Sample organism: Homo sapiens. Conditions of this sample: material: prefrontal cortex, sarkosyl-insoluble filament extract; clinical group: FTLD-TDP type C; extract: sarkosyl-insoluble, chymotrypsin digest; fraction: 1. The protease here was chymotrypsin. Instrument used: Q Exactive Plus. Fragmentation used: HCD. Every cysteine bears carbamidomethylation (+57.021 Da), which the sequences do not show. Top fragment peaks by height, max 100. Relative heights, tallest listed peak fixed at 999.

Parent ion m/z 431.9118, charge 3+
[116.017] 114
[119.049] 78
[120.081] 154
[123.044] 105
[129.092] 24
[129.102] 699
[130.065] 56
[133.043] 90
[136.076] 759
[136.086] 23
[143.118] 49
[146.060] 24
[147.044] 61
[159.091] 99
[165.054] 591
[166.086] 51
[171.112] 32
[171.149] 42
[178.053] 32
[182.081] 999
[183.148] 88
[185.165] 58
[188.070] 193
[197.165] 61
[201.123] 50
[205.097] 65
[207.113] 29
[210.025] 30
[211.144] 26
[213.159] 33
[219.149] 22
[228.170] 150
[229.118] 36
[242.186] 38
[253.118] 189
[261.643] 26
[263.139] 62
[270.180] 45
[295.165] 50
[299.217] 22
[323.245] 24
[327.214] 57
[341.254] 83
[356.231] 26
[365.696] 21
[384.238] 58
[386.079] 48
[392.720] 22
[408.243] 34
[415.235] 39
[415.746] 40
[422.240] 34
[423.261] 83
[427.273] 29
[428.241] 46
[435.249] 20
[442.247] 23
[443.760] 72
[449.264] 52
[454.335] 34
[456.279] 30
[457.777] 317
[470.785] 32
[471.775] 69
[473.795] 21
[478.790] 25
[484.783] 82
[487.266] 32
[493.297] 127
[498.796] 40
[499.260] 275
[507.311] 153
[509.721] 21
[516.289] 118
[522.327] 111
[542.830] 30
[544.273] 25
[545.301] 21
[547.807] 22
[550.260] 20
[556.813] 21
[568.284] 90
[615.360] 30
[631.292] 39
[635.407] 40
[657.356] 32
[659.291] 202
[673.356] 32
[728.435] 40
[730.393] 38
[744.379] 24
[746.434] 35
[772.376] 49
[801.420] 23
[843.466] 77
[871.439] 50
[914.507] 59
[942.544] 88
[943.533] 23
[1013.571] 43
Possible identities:
  KINMKDLVVAY	0.99
PTMs: none; Chemical formula: C59H100N14O16S; Calculated monoisotopic mass: 1292.7162 Da; Precursor mass error: -2.1 ppm; Explained intensity: 28%; Backbone bonds with an ion: 9 of 10; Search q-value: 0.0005; Protein: Medium-chain acyl-CoA ligase ACSF2, mitochondrial (ACSF2, Q96CM8); Protein's organism: Homo sapiens; Precursor neutral mass: 1292.714 Da
Peak annotations: {"imm(Y)": 136.076, "y1": 182.081, "b2": 242.186, "y2": 253.118, "int. VVA": 270.180, "b3": 356.231, "b6²⁺": 365.696, "b7²⁺": 422.240, "int. KDLV": 456.279, "b8²⁺": 471.775, "b4": 487.266, "b5": 615.360, "b6": 730.393, "b7": 843.466, "b8": 942.544}